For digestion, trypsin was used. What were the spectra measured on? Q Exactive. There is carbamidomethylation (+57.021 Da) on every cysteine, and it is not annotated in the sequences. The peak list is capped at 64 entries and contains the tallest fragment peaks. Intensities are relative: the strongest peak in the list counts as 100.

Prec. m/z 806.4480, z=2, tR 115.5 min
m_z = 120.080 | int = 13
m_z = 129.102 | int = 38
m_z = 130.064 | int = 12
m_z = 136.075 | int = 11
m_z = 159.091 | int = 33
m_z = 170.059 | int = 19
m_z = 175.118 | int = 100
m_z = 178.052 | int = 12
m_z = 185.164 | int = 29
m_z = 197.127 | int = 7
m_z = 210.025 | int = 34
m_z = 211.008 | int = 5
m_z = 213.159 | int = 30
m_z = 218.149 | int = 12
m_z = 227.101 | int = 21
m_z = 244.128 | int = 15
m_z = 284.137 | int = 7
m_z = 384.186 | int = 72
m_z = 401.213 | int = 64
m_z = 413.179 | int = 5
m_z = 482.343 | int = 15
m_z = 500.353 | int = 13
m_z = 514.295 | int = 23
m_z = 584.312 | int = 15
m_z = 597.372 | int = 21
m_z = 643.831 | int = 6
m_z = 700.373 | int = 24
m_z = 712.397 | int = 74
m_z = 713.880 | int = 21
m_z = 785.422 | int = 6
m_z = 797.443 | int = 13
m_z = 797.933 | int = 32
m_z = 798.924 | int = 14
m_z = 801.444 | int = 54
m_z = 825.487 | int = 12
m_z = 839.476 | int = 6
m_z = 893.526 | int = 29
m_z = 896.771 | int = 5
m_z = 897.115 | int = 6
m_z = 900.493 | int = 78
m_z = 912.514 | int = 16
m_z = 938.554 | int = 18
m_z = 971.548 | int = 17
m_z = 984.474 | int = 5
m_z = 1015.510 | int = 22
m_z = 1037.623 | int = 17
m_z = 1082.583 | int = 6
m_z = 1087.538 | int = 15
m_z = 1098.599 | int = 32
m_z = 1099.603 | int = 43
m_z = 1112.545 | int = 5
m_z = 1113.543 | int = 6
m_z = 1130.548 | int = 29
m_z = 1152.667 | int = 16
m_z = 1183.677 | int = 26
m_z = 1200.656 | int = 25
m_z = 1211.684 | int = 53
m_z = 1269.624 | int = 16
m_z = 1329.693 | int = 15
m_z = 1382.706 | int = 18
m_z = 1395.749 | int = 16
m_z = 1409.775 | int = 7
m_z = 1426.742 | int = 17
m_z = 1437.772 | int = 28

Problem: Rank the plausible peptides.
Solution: {"VLIRDDSLWLPER": "high"}

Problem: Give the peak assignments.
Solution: 159.09 (imm. W) | 175.12 (y(1)) | 185.16 (a(2)) | 213.16 (b(2)) | 227.10 (int(PE)) | 384.19 (y(3)-NH3) | 401.21 (y(3)) | 482.34 (b(4)) | 514.30 (y(4)) | 597.37 (b(5)) | 643.83 (y(10)²⁺) | 700.37 (y(5)) | 712.40 (b(6)) | 797.44 (parent-H2O²⁺) | 797.93 (parent-NH3²⁺) | 900.49 (y(7)) | 912.51 (b(8)) | 1015.51 (y(8)) | 1098.60 (b(9)) | 1099.60 (b(9)+i) | 1112.55 (y(9)-H2O) | 1113.54 (y(9)-H2O+i) | 1130.55 (y(9)) | 1183.68 (a(10)) | 1211.68 (b(10)) | 1269.62 (y(10)-NH3) | 1382.71 (y(11)-NH3) | 1409.78 (a(12)) | 1437.77 (b(12))

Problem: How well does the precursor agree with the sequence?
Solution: We calculate m/z 806.4463, so the error is +2.1 ppm.